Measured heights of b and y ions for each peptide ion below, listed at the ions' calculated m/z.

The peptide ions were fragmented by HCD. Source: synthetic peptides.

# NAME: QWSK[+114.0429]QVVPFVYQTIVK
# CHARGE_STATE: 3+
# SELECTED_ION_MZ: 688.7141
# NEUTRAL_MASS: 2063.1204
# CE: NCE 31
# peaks
pic 147.113 / 5 [y1]
pic 246.181 / 4 [y2]
pic 315.145 / 5 [b2]
pic 386.690 / 1 [b5^2]
pic 402.177 / 3 [b3]
pic 436.225 / 9 [b6^2]
pic 460.313 / 6 [y4]
pic 485.759 / 3 [b7^2]
pic 547.816 / 50 [y9^2]
pic 588.372 / 8 [y5]
pic 597.350 / 3 [y10^2]
pic 644.315 / 4 [b4]
pic 751.435 / 25 [y6]
pic 772.374 / 5 [b5]
pic 850.503 / 27 [y7]
pic 853.438 / 14 [b13^2]
pic 871.442 / 12 [b6]
pic 970.510 / 6 [b7]
pic 997.572 / 15 [y8]
pic 1094.625 / 100 [y9]
pic 1193.693 / 3 [y10]

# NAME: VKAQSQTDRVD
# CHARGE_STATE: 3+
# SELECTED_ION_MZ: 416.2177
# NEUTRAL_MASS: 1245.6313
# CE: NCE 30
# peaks
pic 134.045 / 8 [y1]
pic 228.171 / 9 [b2]
pic 257.653 / 5 [b5^2]
pic 299.208 / 5 [b3]
pic 303.148 / 5 [y5^2]
pic 389.214 / 23 [y3]
pic 427.266 / 8 [b4]
pic 504.241 / 40 [y4]
pic 574.289 / 27 [y10^2]
pic 605.289 / 100 [y5]
pic 733.348 / 9 [y6]
pic 820.380 / 11 [y7]
pic 1019.475 / 7 [y9]

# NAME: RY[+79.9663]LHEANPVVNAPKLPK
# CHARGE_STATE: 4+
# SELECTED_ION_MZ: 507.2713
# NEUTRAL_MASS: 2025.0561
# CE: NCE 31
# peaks
pic 147.113 / 6 [y1]
pic 244.166 / 10 [y2]
pic 291.702 / 4 [y5^2]
pic 325.644 / 9 [b4^2]
pic 357.250 / 4 [y3]
pic 387.513 / 1 [b9^3]
pic 390.165 / 15 [b5^2]
pic 425.684 / 11 [b6^2]
pic 433.777 / 3 [y8^2]
pic 482.229 / 1 [b12^3]
pic 482.705 / 100 [b7^2]
pic 513.222 / 2 [b3]
pic 531.232 / 22 [b8^2]
pic 531.837 / 8 [y10^2]
pic 580.766 / 16 [b9^2]
pic 582.397 / 18 [y5]
pic 594.973 / 2 [b15^3]
pic 630.300 / 7 [b10^2]
pic 650.281 / 4 [b4]
pic 653.434 / 4 [y6]
pic 687.322 / 7 [b11^2]
pic 722.840 / 4 [b12^2]
pic 757.428 / 1 [y14^2]
pic 767.477 / 12 [y7]
pic 866.546 / 10 [y8]
pic 964.404 / 4 [b7]

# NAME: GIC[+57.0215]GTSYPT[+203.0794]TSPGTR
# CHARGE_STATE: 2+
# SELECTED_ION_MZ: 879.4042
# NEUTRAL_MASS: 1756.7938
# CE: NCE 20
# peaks
pic 331.143 / 21 [b3]
pic 430.241 / 24 [y4]
pic 489.213 / 12 [b5]
pic 517.273 / 11 [y5]
pic 576.245 / 21 [b6]
pic 739.308 / 70 [b7]
pic 794.351 / 37 [y13^2]
pic 1019.500 / 100 [y8]
pic 1182.564 / 27 [y9]
pic 1269.596 / 27 [y10]

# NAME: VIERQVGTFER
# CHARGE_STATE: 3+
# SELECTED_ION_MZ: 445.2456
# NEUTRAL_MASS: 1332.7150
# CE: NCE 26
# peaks
pic 175.119 / 3 [y1]
pic 213.160 / 7 [b2]
pic 304.162 / 1 [y2]
pic 313.685 / 3 [b5^2]
pic 451.230 / 5 [y3]
pic 496.767 / 6 [y8^2]
pic 552.278 / 22 [y4]
pic 561.289 / 100 [y9^2]
pic 609.299 / 22 [y5]
pic 617.831 / 55 [y10^2]
pic 626.362 / 7 [b5]
pic 708.367 / 2 [y6]
pic 725.430 / 1 [b6]
pic 782.452 / 1 [b7]

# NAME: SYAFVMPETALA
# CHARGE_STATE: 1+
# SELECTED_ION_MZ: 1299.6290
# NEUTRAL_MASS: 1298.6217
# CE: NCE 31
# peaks
pic 251.103 / 18 [b2]
pic 322.140 / 73 [b3]
pic 375.224 / 11 [y4]
pic 469.208 / 55 [b4]
pic 568.277 / 42 [b5]
pic 601.319 / 100 [y6]
pic 699.317 / 10 [b6]
pic 732.360 / 16 [y7]

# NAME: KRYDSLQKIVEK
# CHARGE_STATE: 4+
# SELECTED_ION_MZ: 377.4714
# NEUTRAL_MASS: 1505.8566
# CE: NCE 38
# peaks
pic 147.113 / 100 [y1]
pic 276.155 / 69 [y2]
pic 282.150 / 4 [b4^2]
pic 285.203 / 4 [b2]
pic 325.666 / 4 [b5^2]
pic 375.224 / 65 [y3]
pic 382.208 / 8 [b6^2]
pic 448.267 / 12 [b3]
pic 488.308 / 19 [y4]
pic 563.294 / 31 [b4]
pic 616.403 / 8 [y5]
pic 650.326 / 27 [b5]
pic 763.410 / 27 [b6]
pic 891.468 / 23 [b7]

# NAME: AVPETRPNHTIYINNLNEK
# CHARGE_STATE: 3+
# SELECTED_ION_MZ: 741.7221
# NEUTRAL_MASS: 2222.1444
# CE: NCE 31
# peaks
pic 147.113 / 14 [y1]
pic 171.113 / 30 [b2]
pic 276.155 / 11 [y2]
pic 390.198 / 22 [y3]
pic 498.256 / 2 [b5]
pic 501.759 / 9 [b9^2]
pic 503.282 / 10 [y4]
pic 617.325 / 10 [y5]
pic 654.357 / 2 [b6]
pic 690.357 / 2 [b12^2]
pic 731.368 / 30 [y6]
pic 844.452 / 27 [y7]
pic 913.979 / 15 [y15^2]
pic 974.505 / 2 [b17^2]
pic 978.500 / 11 [y16^2]
pic 1002.512 / 2 [b9]
pic 1007.516 / 52 [y8]
pic 1027.027 / 100 [y17^2]
pic 1120.600 / 26 [y9]
pic 1221.647 / 9 [y10]

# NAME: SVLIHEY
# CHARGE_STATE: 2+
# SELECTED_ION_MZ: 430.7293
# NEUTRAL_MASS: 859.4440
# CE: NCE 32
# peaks
pic 182.081 / 12 [y1]
pic 187.108 / 33 [b2]
pic 300.192 / 2 [b3]
pic 311.124 / 4 [y2]
pic 337.679 / 2 [y5^2]
pic 448.183 / 100 [y3]
pic 561.267 / 18 [y4]
pic 674.351 / 34 [y5]
pic 773.419 / 1 [y6]

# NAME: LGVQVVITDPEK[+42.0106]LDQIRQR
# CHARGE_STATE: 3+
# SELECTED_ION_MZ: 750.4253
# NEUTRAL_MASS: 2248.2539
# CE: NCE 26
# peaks
pic 171.113 / 3 [b2]
pic 175.119 / 1 [y1]
pic 270.181 / 7 [b3]
pic 350.714 / 2 [y5^2]
pic 398.240 / 15 [b4]
pic 497.308 / 13 [b5]
pic 549.823 / 2 [y8^2]
pic 596.377 / 6 [b6]
pic 662.870 / 81 [y10^2]
pic 700.421 / 6 [y5]
pic 709.461 / 1 [b7]
pic 720.384 / 11 [y11^2]
pic 770.908 / 33 [y12^2]
pic 827.450 / 61 [y13^2]
pic 876.984 / 100 [y14^2]
pic 926.518 / 52 [y15^2]
pic 990.547 / 18 [y16^2]
pic 1068.592 / 3 [y18^2]